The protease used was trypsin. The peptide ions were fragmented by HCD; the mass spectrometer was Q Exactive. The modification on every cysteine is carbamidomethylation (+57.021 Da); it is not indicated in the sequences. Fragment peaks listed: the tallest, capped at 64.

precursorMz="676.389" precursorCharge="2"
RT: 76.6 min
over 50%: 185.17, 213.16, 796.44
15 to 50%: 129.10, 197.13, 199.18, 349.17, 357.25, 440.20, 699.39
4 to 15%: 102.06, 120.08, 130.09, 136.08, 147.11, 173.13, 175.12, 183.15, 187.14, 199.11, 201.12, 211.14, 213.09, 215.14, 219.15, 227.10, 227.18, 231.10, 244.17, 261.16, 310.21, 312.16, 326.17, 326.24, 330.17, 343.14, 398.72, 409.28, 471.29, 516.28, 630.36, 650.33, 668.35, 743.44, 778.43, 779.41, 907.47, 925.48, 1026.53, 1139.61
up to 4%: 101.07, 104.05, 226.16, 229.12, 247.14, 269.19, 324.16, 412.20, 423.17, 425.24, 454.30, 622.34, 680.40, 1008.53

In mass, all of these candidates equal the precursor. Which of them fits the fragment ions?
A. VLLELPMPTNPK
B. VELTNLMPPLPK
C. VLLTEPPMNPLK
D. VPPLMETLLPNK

Answer: C

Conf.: 98%
Annotated peaks: 102.06 -> imm(E); 104.05 -> imm(M); 129.10 -> y1-H2O; 130.09 -> y1-NH3; 147.11 -> y1; 183.15 -> PL-CO internal; 185.17 -> a2; 187.14 -> LT-CO internal; 197.13 -> LT-H2O internal; 199.11 -> EP-CO internal; 199.18 -> LL-CO internal; 211.14 -> PL internal; 213.09 -> TE-H2O internal; 213.16 -> b2; 215.14 -> LT internal; 227.10 -> EP internal; 227.18 -> LL internal; 231.10 -> TE internal; 324.16 -> EPP internal; 326.24 -> b3; 343.14 -> PMN internal; 357.25 -> y3; 398.72 -> y7++; 409.28 -> b4-H2O; 440.20 -> PPMN internal; 471.29 -> y4; 650.33 -> PPMNPL internal; 699.39 -> y6; 779.41 -> y7-NH3; 796.44 -> y7; 907.47 -> y8-H2O; 925.48 -> y8; 1026.53 -> y9; 1139.61 -> y10